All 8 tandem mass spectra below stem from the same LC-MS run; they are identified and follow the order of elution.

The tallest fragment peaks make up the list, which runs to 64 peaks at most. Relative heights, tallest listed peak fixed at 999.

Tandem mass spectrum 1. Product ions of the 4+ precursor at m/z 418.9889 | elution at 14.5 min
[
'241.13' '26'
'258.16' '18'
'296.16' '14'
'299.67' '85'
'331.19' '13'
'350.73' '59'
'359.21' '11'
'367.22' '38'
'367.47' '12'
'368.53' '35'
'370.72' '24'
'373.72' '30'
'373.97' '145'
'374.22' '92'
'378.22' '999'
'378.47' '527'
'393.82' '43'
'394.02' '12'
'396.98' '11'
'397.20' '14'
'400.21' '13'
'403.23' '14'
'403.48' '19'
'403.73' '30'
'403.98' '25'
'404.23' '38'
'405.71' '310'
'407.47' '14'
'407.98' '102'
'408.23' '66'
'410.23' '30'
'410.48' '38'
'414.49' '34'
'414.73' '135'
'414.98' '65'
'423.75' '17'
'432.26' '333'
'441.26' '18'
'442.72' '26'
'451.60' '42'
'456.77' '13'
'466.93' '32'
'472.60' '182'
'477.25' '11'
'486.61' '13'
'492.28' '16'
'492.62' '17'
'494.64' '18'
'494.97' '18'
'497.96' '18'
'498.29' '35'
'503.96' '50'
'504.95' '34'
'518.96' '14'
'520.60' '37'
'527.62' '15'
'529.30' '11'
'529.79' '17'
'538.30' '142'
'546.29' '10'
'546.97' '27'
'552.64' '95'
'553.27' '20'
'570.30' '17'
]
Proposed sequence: TRPSRPDKARRLGY
Reliability: 90%
Peak annotations: y7^2+ (432.26), y9^2+ (538.30), y9^3+ (359.21), y12^3+ (472.60), b2 (258.16), b5^2+ (299.67), b7^2+ (405.71), b11^3+ (441.26), b13^3+ (497.96), y7-NH3^2+ (423.75), y9-H2O^2+ (529.30), y9-NH3^2+ (529.79), b2-NH3 (241.13), b7-NH3^2+ (397.20), parent-H2O^4+ (414.49), parent-NH3^4+ (414.73), parent-NH3^4+ M+1 (414.98)

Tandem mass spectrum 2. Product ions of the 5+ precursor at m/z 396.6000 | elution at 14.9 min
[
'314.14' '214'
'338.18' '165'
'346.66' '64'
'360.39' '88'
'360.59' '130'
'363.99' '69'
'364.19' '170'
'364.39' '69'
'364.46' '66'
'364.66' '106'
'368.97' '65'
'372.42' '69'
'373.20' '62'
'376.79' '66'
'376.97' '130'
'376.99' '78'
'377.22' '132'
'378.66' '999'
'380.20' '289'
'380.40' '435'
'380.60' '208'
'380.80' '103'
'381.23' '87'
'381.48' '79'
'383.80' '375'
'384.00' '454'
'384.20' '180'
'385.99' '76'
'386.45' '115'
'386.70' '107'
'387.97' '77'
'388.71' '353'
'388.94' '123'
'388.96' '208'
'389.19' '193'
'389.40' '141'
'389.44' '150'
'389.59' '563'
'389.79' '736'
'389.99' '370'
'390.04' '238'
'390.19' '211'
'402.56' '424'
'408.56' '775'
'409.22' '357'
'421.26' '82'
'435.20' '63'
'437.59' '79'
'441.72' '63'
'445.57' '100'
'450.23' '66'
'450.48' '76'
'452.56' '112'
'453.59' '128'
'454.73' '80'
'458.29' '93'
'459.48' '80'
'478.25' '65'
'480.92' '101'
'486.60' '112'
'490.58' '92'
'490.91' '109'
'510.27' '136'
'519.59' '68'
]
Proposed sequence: RM(+15.99)AHDELKKTENTARY
Reliability: 90%
Peak annotations: y2 (338.18), y3 (409.22), y4 (510.27), y10^3+ (408.56), b5^2+ (314.14), b6^2+ (378.66), b7^2+ (435.20), b11^3+ (452.56), b12^3+ (490.58), parent-CH4SO^5+ (383.80), parent-CH4SO^5+ M+1 (384.00), parent-CH4SO^5+ M+2 (384.20), b12^3+ M+1 (490.91)

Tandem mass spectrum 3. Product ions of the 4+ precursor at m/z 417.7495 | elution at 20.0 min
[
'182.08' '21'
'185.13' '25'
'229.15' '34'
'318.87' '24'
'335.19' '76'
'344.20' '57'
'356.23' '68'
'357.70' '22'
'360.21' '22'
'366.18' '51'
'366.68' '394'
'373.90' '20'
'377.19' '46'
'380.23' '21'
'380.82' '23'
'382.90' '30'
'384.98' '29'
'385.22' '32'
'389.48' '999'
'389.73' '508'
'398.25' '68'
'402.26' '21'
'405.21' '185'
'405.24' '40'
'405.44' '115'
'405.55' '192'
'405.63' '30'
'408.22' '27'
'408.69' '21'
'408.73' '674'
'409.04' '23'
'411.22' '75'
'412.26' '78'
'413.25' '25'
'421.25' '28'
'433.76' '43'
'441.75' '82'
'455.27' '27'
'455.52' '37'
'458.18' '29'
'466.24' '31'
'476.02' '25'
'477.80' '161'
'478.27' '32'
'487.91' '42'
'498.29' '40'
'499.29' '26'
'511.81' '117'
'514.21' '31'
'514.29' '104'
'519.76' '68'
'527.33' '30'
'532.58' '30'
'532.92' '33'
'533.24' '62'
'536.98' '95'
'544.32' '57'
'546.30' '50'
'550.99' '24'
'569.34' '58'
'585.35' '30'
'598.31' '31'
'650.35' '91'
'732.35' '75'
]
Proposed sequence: RRSSQVPALAGRTRL
Reliability: 90%
Peak annotations: y9^2+ (477.80), y9^3+ (318.87), y10^2+ (527.33), b6^2+ (357.70), b8^2+ (441.75), b9^2+ (498.29), y5-NH3 (585.35), b5-NH3 (598.31), parent-H2O^4+ (413.25)

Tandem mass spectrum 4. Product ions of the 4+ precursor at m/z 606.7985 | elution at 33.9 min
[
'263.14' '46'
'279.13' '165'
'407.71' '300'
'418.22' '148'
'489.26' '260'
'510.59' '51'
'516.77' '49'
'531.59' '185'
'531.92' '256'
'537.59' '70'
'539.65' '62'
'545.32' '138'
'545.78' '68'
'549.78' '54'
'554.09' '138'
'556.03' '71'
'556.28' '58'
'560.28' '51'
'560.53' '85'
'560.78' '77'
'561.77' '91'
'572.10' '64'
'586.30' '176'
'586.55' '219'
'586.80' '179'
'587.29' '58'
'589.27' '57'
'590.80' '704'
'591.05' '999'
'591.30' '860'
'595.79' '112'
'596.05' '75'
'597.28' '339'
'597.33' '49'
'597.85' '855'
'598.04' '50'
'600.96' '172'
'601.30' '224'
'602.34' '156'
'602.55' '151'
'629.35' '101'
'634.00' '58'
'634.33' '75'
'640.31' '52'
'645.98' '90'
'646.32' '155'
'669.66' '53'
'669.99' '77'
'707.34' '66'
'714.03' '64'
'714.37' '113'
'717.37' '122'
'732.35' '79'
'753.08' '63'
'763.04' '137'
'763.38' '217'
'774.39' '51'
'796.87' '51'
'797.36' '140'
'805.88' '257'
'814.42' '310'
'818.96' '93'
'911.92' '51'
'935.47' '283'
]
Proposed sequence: HM(+15.99)ERLAEQEKSGPTPDIAGRW
Reliability: 90%
Peak annotations: y3 (418.22), y4 (489.26), y5 (602.34), y6 (717.37), y7 (814.42), y7^2+ (407.71), y19^3+ (714.03), y20^3+ (763.04), b14^2+ (805.88), b14^3+ (537.59), b16^2+ (911.92), b17^3+ (645.98), b18^3+ (669.66), y12-NH3^2+ (634.33), b14-H2O^2+ (796.87), b14-NH3^2+ (797.36), parent-CH4SO^4+ (590.80), parent-NH3^4+ (602.55), parent-CH4SO^4+ M+1 (591.05), parent-CH4SO^4+ M+2 (591.30), b17^3+ M+1 (646.32), b18^3+ M+1 (669.99), y19^3+ M+1 (714.37), y20^3+ M+1 (763.38)

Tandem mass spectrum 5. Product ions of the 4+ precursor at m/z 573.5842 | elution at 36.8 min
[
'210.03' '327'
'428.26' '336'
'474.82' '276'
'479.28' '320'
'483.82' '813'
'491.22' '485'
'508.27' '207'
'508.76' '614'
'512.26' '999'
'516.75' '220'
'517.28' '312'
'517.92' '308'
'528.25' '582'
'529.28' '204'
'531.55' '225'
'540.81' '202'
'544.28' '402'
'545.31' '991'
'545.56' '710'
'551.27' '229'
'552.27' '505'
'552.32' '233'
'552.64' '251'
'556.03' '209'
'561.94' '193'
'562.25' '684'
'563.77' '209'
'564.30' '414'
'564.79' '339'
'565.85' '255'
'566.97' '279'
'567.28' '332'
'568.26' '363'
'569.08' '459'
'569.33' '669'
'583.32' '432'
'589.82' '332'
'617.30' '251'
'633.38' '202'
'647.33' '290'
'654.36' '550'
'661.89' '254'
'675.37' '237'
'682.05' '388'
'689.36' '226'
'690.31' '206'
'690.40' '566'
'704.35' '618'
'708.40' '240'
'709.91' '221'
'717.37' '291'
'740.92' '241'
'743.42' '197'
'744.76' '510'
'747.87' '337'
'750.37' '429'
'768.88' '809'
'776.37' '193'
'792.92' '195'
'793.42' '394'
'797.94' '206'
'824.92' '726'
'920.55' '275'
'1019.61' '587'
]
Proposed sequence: RRSIIANTGGPGVRLGGGARNVL
Reliability: 90%
Peak annotations: y8 (743.42), y13^2+ (633.38), y14^2+ (661.89), y15^2+ (690.40), y16^2+ (740.92), y17^2+ (797.94), b14^3+ (479.28), b14-NH3^2+ (709.91), parent-H2O^4+ (569.08), parent-NH3^4+ (569.33)

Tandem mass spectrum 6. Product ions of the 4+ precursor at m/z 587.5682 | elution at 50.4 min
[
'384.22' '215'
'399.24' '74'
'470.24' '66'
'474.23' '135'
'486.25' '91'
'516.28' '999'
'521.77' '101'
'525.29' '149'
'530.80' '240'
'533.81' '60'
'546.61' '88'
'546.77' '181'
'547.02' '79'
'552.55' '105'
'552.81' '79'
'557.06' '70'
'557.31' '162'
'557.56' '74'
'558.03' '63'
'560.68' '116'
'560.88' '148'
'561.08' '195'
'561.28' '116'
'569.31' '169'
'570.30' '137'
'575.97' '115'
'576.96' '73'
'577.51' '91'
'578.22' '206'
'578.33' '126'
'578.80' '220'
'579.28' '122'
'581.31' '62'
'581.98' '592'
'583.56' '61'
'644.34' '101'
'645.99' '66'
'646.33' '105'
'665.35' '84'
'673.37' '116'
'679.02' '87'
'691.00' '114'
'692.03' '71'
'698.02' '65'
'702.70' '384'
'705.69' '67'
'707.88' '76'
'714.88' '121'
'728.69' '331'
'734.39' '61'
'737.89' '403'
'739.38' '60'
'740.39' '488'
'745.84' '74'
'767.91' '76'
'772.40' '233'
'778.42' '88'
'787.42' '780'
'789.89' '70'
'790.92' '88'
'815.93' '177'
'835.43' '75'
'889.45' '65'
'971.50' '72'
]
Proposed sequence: KLAVSAPHDGPVDGLPRIADRY
Reliability: 90%
Peak annotations: y9^2+ (530.80), y13^2+ (714.88), y14^2+ (772.40), y16^2+ (889.45), y18^3+ (645.99), y19^3+ (679.02), y20^3+ (702.70), y21^3+ (740.39), b13^2+ (644.34), y18^3+ M+1 (646.33)

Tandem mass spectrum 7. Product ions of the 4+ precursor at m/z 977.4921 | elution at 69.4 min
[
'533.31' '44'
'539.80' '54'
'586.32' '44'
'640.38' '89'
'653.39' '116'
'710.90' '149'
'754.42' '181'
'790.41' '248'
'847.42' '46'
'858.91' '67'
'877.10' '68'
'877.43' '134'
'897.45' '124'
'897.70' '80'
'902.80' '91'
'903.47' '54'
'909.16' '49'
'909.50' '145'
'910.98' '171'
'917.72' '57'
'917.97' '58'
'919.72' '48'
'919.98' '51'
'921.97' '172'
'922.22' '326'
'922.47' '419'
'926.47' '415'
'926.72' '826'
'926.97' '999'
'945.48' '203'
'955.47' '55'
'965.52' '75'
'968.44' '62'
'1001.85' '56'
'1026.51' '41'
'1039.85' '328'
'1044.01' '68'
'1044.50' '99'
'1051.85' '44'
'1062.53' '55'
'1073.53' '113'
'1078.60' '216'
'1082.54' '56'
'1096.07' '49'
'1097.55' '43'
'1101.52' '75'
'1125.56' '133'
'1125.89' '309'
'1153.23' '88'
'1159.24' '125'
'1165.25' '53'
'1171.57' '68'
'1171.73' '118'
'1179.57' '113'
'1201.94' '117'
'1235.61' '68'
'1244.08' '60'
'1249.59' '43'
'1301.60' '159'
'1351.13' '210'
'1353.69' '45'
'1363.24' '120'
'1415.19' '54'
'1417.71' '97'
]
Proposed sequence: RILQENPNLKVDEGVDQLEERTEQPADGAETKVW
Reliability: 99%
Peak annotations: y4 (533.31), y7 (790.41), y10 (1073.53), y15^2+ (858.91), y18^2+ (1044.01), y19^2+ (1101.52), y21^2+ (1179.57), y22^2+ (1244.08), y23^2+ (1301.60), y24^2+ (1351.13), y25^2+ (1415.19), y28^3+ (1051.85), b5 (640.38), b6 (754.42), b8 (965.52), b9 (1078.60), b9^2+ (539.80), b11^2+ (653.39), b12^2+ (710.90), b16^2+ (910.98), b19^2+ (1096.07), b23^2+ (1353.69), b23^3+ (902.80), b24^2+ (1417.71), b24^3+ (945.48), b27^3+ (1039.85), b29^3+ (1082.54), b30^3+ (1125.56), b31^3+ (1159.24), b32^3+ (1201.94), y18^2+ M+1 (1044.50), b30^3+ M+1 (1125.89)

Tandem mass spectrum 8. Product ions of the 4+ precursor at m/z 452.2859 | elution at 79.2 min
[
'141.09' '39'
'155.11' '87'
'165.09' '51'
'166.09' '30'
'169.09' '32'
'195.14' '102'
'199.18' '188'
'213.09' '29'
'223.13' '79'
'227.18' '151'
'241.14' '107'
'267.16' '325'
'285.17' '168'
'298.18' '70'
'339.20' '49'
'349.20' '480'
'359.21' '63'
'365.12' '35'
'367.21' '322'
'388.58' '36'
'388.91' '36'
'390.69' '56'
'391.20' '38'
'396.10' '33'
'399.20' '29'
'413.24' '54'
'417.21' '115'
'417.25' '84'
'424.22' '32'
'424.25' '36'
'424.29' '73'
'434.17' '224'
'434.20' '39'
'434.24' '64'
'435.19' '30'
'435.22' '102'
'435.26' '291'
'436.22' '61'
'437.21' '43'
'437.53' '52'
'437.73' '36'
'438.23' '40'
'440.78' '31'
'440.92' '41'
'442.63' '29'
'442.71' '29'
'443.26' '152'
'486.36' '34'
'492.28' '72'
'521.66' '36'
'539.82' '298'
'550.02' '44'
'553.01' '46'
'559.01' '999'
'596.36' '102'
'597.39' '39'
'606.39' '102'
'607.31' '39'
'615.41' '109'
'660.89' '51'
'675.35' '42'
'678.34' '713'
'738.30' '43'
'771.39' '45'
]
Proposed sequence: KPQIQNLKGAIEKLLI
Reliability: 90%
Peak annotations: y4 (486.36), y5 (615.41), y11^2+ (606.39), b5^2+ (298.18), b10^2+ (539.82), b11^2+ (596.36), b12^2+ (660.89), b12^3+ (440.92), b15^3+ (559.01), y2-H2O (227.18), int PQI (339.20)

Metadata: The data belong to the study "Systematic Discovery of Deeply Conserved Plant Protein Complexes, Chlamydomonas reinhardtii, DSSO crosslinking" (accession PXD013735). The material is from Chlamydomonas reinhardtii. Co-fractionation and crosslinking mass spectrometry to discover conserved protein complexes in Chlamydomonas reinhardtii. A native cell extract was separated by size exclusion chromatography. Each fraction was crosslinked with DSSO and digested with trypsin or chymotrypsin, and each digest was run twice. Conditions of this sample: run type: fraction series; strain: UTEX 90; material: whole-cell native extract; treatment: DSSO crosslinking (0.5 mM, 1 hour); extract: size exclusion chromatography fraction of native extract; fraction: SEC fraction 14. Proteolysis was carried out with chymotrypsin. Run on Orbitrap Fusion Lumos, fragmented with CID.